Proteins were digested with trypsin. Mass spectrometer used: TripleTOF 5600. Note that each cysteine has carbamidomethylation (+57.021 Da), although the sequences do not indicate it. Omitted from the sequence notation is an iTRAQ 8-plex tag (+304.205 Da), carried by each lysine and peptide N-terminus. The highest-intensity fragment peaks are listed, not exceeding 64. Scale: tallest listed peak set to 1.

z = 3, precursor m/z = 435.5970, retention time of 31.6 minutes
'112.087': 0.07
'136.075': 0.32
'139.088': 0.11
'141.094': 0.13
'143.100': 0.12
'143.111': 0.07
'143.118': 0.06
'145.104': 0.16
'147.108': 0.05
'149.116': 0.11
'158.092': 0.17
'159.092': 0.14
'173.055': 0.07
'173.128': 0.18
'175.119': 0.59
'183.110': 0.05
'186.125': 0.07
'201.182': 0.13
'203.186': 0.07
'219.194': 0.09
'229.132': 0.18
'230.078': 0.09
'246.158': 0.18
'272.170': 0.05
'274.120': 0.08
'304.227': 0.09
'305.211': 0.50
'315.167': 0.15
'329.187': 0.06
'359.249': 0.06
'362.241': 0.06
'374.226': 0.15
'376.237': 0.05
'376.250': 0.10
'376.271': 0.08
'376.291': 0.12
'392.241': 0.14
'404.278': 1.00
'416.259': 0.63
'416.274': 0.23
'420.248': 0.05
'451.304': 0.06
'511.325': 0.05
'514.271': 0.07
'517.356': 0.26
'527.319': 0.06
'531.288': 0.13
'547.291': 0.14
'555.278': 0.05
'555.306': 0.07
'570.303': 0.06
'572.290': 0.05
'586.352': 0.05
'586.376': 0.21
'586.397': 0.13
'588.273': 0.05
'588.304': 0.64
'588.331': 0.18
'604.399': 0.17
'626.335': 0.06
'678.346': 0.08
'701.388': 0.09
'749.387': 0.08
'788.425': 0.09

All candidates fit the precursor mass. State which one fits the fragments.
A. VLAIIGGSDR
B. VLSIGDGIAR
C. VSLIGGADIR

Best fit: B
b and y ions that find a matching peak: 4 for A, 10 for B and 6 for C.

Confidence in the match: 99%
Peak labels: 112.087 imm(R-NH3), 158.092 y1-NH3, 173.055 internal-GD, 175.119 y1, 229.132 y2-NH3, 230.078 internal-GDG, 246.158 y2, 305.211 tag ion, 376.291 a1, 404.278 b1, 416.259 y4, 514.271 y5-NH3, 517.356 b2, 531.288 y5, 570.303 y6-H2O, 586.397 b3-H2O, 588.304 y6, 604.399 b3, 701.388 y7, 788.425 y8